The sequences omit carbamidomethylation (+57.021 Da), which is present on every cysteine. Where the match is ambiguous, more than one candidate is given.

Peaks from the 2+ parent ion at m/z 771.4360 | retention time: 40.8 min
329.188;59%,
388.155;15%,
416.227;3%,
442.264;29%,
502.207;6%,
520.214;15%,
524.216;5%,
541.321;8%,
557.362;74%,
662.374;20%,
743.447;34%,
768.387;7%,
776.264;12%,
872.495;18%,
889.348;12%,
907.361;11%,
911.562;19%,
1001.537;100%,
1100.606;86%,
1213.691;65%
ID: SIQLVEEWPLISK, 0.99
PTMs: none
Elemental formula: C72H116N16O21
Theoretical neutral mass: 1540.8501 Da
Cleavages seen: 6 of 12
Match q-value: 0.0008
Precursor neutral mass: 1540.857 Da
Interpreted peaks: y5 (557.362), y6 (743.447), y7 (872.495), y8 (1001.537), y9 (1100.606), y10 (1213.691), b3 (329.188), b4 (442.264), y11-H2O(2+) (662.374)

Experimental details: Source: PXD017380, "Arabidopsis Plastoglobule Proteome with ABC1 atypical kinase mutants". The sample under study is from Arabidopsis thaliana. Conditions of this sample: strain: Col-0; time: 2.5 weeks growth; medium: soil, 16 hour photoperiod. Proteins were digested with trypsin. For these measurements the instrument was Q Exactive.